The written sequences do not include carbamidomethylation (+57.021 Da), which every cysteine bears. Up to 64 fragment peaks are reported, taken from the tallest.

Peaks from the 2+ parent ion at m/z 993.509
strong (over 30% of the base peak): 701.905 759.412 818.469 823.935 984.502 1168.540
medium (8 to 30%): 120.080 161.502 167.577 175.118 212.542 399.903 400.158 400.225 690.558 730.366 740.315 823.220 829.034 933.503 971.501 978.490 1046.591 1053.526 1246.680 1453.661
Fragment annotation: 175.12: y1+, 818.47: y8+, 933.50: y9+, 1046.59: y10+, 1246.68: y12+, 701.91: y13++, 759.41: y14++, 823.94: y15++, 740.32: b6+, 1053.53: b9+, 1168.54: b10+, 984.50: precursor-H2O++
Call: [-17.0265]-QLDEDRSLLDALTLASSR [99%]
Mods: cyclisation to pyroglutamate on the N-terminus; Molecular formula: C83H140N24O32; Bond coverage: 8 of 17; Residues whose order the peaks leave open: Q1-D3, S7-L8, A11-S17

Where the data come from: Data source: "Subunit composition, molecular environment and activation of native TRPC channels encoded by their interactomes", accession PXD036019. The study's record names Mus musculus and Rattus norvegicus. Protease: trypsin.